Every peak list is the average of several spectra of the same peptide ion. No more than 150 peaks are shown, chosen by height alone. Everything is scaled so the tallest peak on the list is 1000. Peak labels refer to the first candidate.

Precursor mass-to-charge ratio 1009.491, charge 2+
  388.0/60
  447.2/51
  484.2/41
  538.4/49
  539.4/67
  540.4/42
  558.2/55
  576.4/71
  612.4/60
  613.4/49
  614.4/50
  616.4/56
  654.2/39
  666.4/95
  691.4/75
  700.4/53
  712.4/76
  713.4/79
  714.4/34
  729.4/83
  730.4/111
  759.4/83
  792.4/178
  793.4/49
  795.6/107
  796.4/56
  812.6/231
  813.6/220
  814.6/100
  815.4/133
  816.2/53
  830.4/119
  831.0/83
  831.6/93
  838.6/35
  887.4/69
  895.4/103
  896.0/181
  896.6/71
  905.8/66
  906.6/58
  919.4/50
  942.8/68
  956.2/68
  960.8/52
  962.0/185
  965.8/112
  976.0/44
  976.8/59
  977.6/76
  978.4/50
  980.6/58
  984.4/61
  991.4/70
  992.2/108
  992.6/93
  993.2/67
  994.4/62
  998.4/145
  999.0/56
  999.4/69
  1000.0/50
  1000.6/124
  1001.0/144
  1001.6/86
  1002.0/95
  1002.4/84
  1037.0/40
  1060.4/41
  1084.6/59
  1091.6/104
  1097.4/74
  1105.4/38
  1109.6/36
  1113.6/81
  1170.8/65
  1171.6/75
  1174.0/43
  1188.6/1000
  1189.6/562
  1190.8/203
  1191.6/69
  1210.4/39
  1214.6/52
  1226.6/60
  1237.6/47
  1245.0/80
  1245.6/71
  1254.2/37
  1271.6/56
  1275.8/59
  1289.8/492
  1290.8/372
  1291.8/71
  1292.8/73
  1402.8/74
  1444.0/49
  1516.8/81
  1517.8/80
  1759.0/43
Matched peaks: 447.2 [y4]; 576.4 [y5 +E]; 691.4 [y6 +D]; 792.4 [y7 +T]; 1091.6 [y10 +DAL]; 1188.6 [y11 +P]; 1289.8 [y12 +T]; 1402.8 [y13 +L]; 1516.8 [y14 +N]; 895.4 [y16^2+ +IC(cam)]; 616.4 [b5]; 729.4 [b6 +L]; 830.4 [b7 +T]; 1113.6 [b10 +PDA]; 1226.6 [b11 +L]; 1171.6 [y11-NH3]; 1271.6 [y12-H2O]; 484.2 [b4-H2O]; 712.4 [b6-NH3]; 1000.6 [p-H2O^2+]; 793.4 [y7 13C]; 1189.6 [y11 13C]; 1290.8 [y12 13C]; 1517.8 [y14 13C]
Assignment: VEIC(cam)NLTPDALTDESVNK
Estimated confidence: 99%
Mods: carbamidomethylation on C4 | Chemical formula: C84H140N22O33S | Calculated mass: 2016.9674 Da | Cleavages seen: 11 of 17

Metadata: organism=Danio rerio. Fragmented using CID. Fragments were measured at unit resolution, so match them within 0.5 m/z.